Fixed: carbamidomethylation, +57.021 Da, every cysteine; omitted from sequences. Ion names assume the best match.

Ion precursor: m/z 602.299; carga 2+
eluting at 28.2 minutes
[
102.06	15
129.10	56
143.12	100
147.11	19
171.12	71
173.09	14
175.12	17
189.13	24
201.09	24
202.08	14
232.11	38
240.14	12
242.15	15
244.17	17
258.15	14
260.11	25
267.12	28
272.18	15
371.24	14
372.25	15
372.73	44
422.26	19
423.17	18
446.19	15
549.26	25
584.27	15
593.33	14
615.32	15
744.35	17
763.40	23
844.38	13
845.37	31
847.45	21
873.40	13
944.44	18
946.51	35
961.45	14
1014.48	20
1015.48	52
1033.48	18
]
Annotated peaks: 143.12 (a2), 171.12 (b2), 1015.48 (b9), 549.26 (b10-NH3++), 189.13 (y2), 944.44 (y8-H2O), 1033.48 (y9), 102.06 (imm E), 242.15 (b3)
Candidates:
1. AVAEQ(deam)KEEEVA (confidence 0.25)
Neutral mass: 1202.583 Da

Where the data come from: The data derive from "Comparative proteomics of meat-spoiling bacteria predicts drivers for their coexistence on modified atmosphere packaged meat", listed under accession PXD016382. Recorded for this sample: material: bacterial cells; medium: meat simulation medium; time: exponential growth phase. Digested with trypsin. The fragmentation method was HCD, and the measurements were made on Q Exactive HF-X.